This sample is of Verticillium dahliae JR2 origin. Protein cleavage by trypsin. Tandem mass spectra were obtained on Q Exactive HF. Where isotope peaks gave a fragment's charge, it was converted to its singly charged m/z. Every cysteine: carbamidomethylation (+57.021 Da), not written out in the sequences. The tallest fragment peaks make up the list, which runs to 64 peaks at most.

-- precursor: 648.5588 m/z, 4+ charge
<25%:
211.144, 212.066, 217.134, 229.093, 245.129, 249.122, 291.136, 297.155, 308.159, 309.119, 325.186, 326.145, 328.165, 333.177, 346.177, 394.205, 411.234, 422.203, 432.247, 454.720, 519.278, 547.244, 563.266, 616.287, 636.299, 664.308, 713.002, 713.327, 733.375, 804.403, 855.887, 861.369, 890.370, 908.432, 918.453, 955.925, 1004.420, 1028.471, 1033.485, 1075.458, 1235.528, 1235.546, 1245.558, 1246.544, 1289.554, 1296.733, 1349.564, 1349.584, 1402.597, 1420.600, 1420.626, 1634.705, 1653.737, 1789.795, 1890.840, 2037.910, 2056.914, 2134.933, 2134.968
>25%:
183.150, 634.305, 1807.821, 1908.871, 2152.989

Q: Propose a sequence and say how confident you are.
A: GGNPIPFTPGHRDPDDNAVDSVGEK
Reliability: 0.99

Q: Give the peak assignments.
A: 183.150 is internal PI-CO, 211.144 is internal PI, 212.066 is b3-NH3, 217.134 is internal PF-CO, 229.093 is b3, 245.129 is internal PF, 249.122 is internal FT, 309.119 is b4-NH3, 325.186 is internal NPI, 326.145 is b4, 328.165 is internal PFT-H2O, 333.177 is y3, 346.177 is internal PFT, 422.203 is b5-NH3, 432.247 is y4, 519.278 is y5, 563.266 is internal PGHRD, 634.305 is y6, 733.375 is y7, 804.403 is y8, 855.887 is y16^2+, 918.453 is y9, 1028.471 is y19^2+, 1033.485 is y10, 1245.558 is y12, 1653.737 is y15, 1789.795 is y17-H2O, 1807.821 is y17, 1908.871 is y18, 2037.910 is y19-H2O, 2134.968 is y20-H2O, 2152.989 is y20